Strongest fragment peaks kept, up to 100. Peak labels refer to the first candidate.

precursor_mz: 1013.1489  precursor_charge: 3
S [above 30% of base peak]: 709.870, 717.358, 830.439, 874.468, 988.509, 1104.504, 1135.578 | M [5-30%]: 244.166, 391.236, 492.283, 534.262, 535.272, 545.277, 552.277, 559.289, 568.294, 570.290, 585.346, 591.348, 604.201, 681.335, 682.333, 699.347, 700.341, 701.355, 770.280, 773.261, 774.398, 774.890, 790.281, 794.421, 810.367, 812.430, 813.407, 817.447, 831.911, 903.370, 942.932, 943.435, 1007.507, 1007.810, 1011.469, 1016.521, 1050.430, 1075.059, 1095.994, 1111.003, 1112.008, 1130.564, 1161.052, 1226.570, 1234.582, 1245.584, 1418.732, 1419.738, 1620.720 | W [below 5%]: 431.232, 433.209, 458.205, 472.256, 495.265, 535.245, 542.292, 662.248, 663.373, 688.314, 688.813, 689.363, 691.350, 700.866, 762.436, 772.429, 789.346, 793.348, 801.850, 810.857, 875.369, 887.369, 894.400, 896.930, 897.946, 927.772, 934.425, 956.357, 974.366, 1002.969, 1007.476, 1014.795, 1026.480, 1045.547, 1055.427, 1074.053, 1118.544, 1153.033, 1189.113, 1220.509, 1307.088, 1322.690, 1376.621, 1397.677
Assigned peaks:
- 244.17: y2
- 391.24: y3
- 492.28: y4
- 591.35: y5
- 817.45: y7
- 874.47: y8
- 988.51: y9
- 1135.58: y10
- 568.29: y10^2+
- 1418.73: y13
- 709.87: y13^2+
- 774.40: y14^2+
- 896.93: y16^2+
- 1011.47: y18^2+
- 1104.50: y19^2+
- 1161.05: y20^2+
- 1234.58: y21^2+
- 570.29: b6
- 717.36: b7
- 830.44: b8
- 1016.52: b9
- 1130.56: b10
- 1245.58: b11
- 1376.62: b12
- 1118.54: y10-17
- 559.29: y10-18^2+
- 700.87: y13-18^2+
- 701.36: y13-17^2+
- 1095.99: y19-17^2+
- 552.28: b6-18
- 699.35: b7-18
- 812.43: b8-18
- 813.41: b8-17
- 542.29: a6
- 689.36: a7
- 1007.48: precursor-17^3+
- 431.23: int(PSVF)
- 472.26: int(PNLF)
- 545.28: int(PSVFN)
- 1007.81: precursor-17^3+ iso1
- 1419.74: y13 iso1
Candidate sequences:
#1 GSTPNLFIWNDMNEPSVFNGPEVTFPK	99%
PTMs: none; Chemical formula: C139H201N33O42S; Theoretical neutral mass: 3036.4328 Da; Precursor mass error: -2.6 ppm; Matched intensity: 69%; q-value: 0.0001; Precursor neutral mass: 3036.425 Da

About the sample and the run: Species: Adineta vaga. Sample conditions: material: whole animal soluble protein extract. Digestion protease: trypsin. Spectra from timsTOF Pro.